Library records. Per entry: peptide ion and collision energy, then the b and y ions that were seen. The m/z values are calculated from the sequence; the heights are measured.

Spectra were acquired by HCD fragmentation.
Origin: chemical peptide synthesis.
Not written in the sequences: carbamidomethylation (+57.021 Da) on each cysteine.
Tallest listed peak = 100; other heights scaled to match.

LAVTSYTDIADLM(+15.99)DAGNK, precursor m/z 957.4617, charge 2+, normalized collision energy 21
<peaks>
147.113[6] y1
185.128[17] b2
284.197[17] b3
318.177[28] y3
385.245[28] b4
389.214[11] y4
472.277[11] b5
504.241[17] y5
635.340[22] b6
651.277[22] y6
736.388[11] b7
764.361[22] y7
815.867[28] y15++
851.415[28] b8
865.401[28] y16++
879.388[61] y8
950.425[100] y9
964.499[28] b9
1035.536[17] b10
1063.509[28] y10
1150.563[11] b11
1178.536[39] y11
1279.583[67] y12
1442.647[28] y13
1529.679[28] y14
1596.746[6] b15
1630.726[22] y15
</peaks>

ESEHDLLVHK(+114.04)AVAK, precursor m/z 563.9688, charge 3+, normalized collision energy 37
<peaks>
147.113[100] y1
217.082[18] b2
218.150[62] y2
317.218[17] y3
384.230[34] y6++
388.255[35] y4
433.764[13] y7++
483.183[8] b4
530.757[9] b9++
598.210[29] b5
604.362[12] y10++
630.393[60] y5
651.826[8] b10++
672.891[16] y11++
687.344[10] b11++
711.294[56] b6
767.452[68] y6
824.378[35] b7
866.521[19] y7
923.447[22] b8
1060.506[17] b9
1207.716[8] y10
</peaks>

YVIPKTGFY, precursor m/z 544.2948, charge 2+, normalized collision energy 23
<peaks>
182.081[4] y1
263.139[73] b2
356.687[2] y6++
376.223[17] b3
413.229[17] y7++
615.314[2] y5
712.366[100] y6
825.451[57] y7
906.508[4] b8
924.519[4] y8
</peaks>

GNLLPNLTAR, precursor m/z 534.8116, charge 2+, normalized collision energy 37
<peaks>
172.072[46] b2
175.119[6] y1
246.156[2] y2
285.156[30] b3
336.195[7] y6++
347.204[2] y3
460.288[3] y4
574.331[5] y5
671.383[100] y6
784.468[13] y7
897.552[3] y8
</peaks>

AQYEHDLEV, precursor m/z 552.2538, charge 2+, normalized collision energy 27
<peaks>
118.086[51] y1
200.103[67] b2
247.129[13] y2
372.651[9] b6++
429.193[5] b7++
493.714[25] b8++
612.299[13] y5
744.295[31] b6
857.379[67] b7
904.405[73] y7
986.421[100] b8
</peaks>